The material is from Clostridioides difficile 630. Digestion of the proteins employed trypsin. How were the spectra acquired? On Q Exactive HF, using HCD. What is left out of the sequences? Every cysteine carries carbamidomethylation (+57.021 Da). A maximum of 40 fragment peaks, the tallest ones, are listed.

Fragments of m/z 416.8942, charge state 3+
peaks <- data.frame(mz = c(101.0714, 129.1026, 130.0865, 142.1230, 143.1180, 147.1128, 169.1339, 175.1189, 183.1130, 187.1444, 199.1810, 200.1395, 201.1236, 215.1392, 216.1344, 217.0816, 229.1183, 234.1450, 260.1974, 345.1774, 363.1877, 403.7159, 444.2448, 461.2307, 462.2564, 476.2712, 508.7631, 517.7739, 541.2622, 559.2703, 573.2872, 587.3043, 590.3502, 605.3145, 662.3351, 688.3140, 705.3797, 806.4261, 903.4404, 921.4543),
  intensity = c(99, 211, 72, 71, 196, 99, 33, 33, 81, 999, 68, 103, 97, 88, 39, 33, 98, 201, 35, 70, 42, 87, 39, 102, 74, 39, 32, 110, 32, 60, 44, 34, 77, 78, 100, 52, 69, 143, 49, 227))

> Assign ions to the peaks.
147.1128 is y1 | 234.1450 is y2 | 363.1877 is y3 | 462.2564 is y4 | 590.3502 is y5 | 705.3797 is y6 | 806.4261 is y7 | 403.7159 is y7^2 | 921.4543 is y8 | 461.2307 is y8^2 | 517.7739 is y9^2 | 215.1392 is b2 | 129.1026 is y1-H2O | 130.0865 is y1-NH3 | 216.1344 is y2-H2O | 345.1774 is y3-H2O | 444.2448 is y4-H2O | 903.4404 is y8-H2O | 508.7631 is y9-H2O^2 | 187.1444 is a2 | 201.1236 is internal-ID-CO | 217.0816 is internal-DT | 229.1183 is internal-ID

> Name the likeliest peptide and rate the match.
TIIDTDKVESK
Confidence in the match: very high, 99%

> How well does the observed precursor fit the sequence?
Expected m/z 416.8942; deviation -0.1 ppm.

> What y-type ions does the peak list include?
y1, y2, y3, y4, y5, y6, y7, y8 and y9.

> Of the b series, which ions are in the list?
b2.